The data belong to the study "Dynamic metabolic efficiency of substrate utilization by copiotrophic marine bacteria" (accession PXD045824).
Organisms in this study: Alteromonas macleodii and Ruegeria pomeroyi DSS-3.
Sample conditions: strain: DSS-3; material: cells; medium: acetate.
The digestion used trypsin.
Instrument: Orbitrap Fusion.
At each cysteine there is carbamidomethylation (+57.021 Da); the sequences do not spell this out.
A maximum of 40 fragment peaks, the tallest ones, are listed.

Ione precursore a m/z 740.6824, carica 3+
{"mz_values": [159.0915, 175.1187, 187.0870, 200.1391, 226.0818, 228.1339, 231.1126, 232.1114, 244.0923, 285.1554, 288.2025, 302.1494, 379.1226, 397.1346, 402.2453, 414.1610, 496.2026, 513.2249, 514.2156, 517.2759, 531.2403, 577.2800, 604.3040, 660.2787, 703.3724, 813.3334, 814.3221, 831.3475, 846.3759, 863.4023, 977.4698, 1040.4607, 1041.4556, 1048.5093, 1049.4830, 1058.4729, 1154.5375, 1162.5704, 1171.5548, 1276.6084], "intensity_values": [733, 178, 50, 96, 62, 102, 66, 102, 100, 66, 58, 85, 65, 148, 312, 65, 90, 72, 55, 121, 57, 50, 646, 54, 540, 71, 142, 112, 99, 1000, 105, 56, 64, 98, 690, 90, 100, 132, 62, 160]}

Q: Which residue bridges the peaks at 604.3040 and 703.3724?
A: Subtraction gives 99.0684, which matches the residue mass of valine (V) (99.0684).

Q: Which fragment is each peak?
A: 175.1187 (y1 +R), 288.2025 (y2 +L), 402.2453 (y3 +N), 517.2759 (y4 +D), 604.3040 (y5 +S), 703.3724 (y6 +V), 863.4023 (y7 +C), 1049.4830 (y8 +W), 1162.5704 (y9 +L), 1276.6084 (y10 +N), 244.0923 (b2 +QD), 531.2403 (b5 +STV), 660.2787 (b6 +E), 831.3475 (b8 +NG), 1058.4729 (b10 +LN), 1171.5548 (b11 +L), 846.3759 (y7-NH3), 226.0818 (b2-H2O), 414.1610 (b4-H2O), 513.2249 (b5-H2O), 514.2156 (b5-NH3), 813.3334 (b8-H2O), 814.3221 (b8-NH3), 1040.4607 (b10-H2O), 1041.4556 (b10-NH3), 1154.5375 (b11-NH3), 200.1391 (LN-CO internal), 228.1339 (LN internal), 285.1554 (NGL internal), 159.0915 (imm(W))

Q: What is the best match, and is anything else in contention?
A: QDSTVENGLNLWCVSDNLR (0.99)

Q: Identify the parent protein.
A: Aspartate-semialdehyde dehydrogenase (asd, Q5LM52, Ruegeria pomeroyi), residues 300 to 318.

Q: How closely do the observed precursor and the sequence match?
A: Error in ppm: -1.0 (calculated m/z 740.6832).

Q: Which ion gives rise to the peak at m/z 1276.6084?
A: Assignment for m/z 1276.6084: y10, i.e. the last 10 residues (NLWCVSDNLR), charge 1+.

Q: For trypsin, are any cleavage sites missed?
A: No missed cleavages.